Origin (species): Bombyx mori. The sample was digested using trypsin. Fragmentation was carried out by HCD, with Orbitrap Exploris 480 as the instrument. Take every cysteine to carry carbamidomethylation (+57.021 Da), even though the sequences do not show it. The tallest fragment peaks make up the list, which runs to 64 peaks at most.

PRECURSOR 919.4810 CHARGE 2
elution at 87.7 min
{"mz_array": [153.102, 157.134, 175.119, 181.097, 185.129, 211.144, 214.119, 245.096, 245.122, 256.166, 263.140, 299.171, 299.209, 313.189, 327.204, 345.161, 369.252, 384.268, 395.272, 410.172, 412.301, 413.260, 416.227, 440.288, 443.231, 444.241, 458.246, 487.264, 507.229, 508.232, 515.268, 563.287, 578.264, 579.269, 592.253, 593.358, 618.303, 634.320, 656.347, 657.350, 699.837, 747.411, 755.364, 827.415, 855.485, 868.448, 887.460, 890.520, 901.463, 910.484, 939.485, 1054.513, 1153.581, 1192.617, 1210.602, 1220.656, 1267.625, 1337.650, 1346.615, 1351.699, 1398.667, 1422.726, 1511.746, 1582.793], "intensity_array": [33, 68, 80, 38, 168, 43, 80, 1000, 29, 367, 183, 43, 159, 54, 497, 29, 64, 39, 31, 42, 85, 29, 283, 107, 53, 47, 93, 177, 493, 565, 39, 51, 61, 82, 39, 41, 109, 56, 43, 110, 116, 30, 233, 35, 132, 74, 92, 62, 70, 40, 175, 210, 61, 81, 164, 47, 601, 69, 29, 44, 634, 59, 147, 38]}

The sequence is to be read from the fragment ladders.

The precursor m/z of 919.4810 at charge 2+ translates to a neutral mass of 1836.947 Da.

y series, reading in from the C-terminus, initial value water plus a proton (19.018):
y1 175.119: +156.101 = R
y(n) 416.227: +241.108 = unidentified residues
y(n) 487.264: +71.037 = A
y(n) 618.303: +131.039 = M
y(n) 755.364: +137.061 = H
y(n) 868.448: +113.084 = L/I
y(n) 939.485: +71.037 = A
y(n) 1054.513: +115.028 = D
y(n) 1153.581: +99.068 = V
y(n) 1210.602: +57.021 = G
y(n) 1267.625: +57.023 = G
y(n) 1398.667: +131.042 = M
y(n) 1511.746: +113.079 = L/I
y(n) 1582.793: +71.047 = A
Remainder from the last y ion to MH+: 255.16 = tentatively R + V, order unknown

Start at 1.007 (a proton) and follow the b series from the N-terminus:
b2 185.129: +184.122 = tentatively A + L/I, order unknown
b3 256.166: +71.037 = A
b4 327.204: +71.038 = A
b5 440.288: +113.084 = L/I
b(n) 1220.656: +780.368 = unidentified residues
b(n) 1351.699: +131.043 = M
b(n) 1422.726: +71.027 = A

Combined: <184.122>AALMGGVDALHMA<241.108>R. These steps give only the mass of each gap. L is written for L/I.

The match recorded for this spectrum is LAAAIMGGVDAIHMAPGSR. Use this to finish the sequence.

184.122 Da is LA, whose residues add up to 184.121.
241.108 Da is PGS, whose residues add up to 241.106.
Whole peptide: calculated 1836.934 Da, measured 1836.947.

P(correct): 90%
Peaks accounted for: 157.134 is a2 | 175.119 is y1 | 185.129 is b2 | 214.119 is AAA internal | 256.166 is b3 | 299.209 is a4 | 327.204 is b4 | 345.161 is MGGV internal | 416.227 is y4 | 440.288 is b5 | 487.264 is y5 | 618.303 is y6 | 634.320 is y13²⁺ | 699.837 is y14²⁺ | 755.364 is y7 | 827.415 is y17²⁺ | 868.448 is y8 | 939.485 is y9 | 1054.513 is y10 | 1153.581 is y11 | 1210.602 is y12 | 1220.656 is b13 | 1267.625 is y13 | 1351.699 is b14 | 1398.667 is y14 | 1422.726 is b15 | 1511.746 is y15 | 1582.793 is y16